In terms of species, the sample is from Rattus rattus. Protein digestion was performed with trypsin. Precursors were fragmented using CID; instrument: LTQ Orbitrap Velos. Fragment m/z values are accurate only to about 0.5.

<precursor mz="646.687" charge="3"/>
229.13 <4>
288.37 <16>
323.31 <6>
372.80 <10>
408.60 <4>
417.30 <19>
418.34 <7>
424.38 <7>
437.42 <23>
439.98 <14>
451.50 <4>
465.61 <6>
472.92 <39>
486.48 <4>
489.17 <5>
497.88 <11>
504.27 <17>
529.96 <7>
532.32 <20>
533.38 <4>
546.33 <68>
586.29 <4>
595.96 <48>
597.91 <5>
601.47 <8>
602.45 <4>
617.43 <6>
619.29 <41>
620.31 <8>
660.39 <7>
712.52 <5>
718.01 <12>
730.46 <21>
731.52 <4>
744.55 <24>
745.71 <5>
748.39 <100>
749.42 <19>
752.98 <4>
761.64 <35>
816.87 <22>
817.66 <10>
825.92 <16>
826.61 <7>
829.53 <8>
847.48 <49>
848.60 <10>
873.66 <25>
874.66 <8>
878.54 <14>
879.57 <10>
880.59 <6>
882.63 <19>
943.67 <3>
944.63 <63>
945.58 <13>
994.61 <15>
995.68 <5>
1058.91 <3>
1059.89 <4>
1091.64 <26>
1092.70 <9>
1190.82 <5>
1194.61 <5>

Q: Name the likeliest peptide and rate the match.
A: (itraq8)-LNLVEAFVEDSELR
Assignment confidence: 99%
Other possibilities: nothing close

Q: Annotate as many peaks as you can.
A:
m/z 288.37: y2
m/z 417.30: y3
m/z 504.27: y4
m/z 619.29: y5
m/z 748.39: y6
m/z 847.48: y7
m/z 424.38: y7^2+
m/z 994.61: y8
m/z 497.88: y8^2+
m/z 1194.61: y10
m/z 597.91: y10^2+
m/z 532.32: b2
m/z 744.55: b4
m/z 372.80: b4^2+
m/z 873.66: b5
m/z 437.42: b5^2+
m/z 944.63: b6
m/z 472.92: b6^2+
m/z 1091.64: b7
m/z 546.33: b7^2+
m/z 1190.82: b8
m/z 595.96: b8^2+
m/z 660.39: b9^2+
m/z 718.01: b10^2+
m/z 761.64: b11^2+
m/z 825.92: b12^2+
m/z 882.63: b13^2+
m/z 601.47: y5-18
m/z 730.46: y6-18
m/z 829.53: y7-18
m/z 617.43: a3
m/z 602.45: y5-18 13C
m/z 620.31: y5 13C
m/z 731.52: y6-18 13C
m/z 745.71: b4 13C
m/z 749.42: y6 13C
m/z 848.60: y7 13C
m/z 874.66: b5 13C
m/z 945.58: b6 13C
m/z 995.68: y8 13C
m/z 1092.70: b7 13C

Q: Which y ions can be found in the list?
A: y2, y3, y4, y5, y6, y7, y8 and y10.

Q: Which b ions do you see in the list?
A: b2, b4, b5, b6, b7, b8, b9, b10, b11, b12 and b13.

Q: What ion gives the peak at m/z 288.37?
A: Peak m/z 288.37 -> y2: the last 2 residues (LR), charge 1+.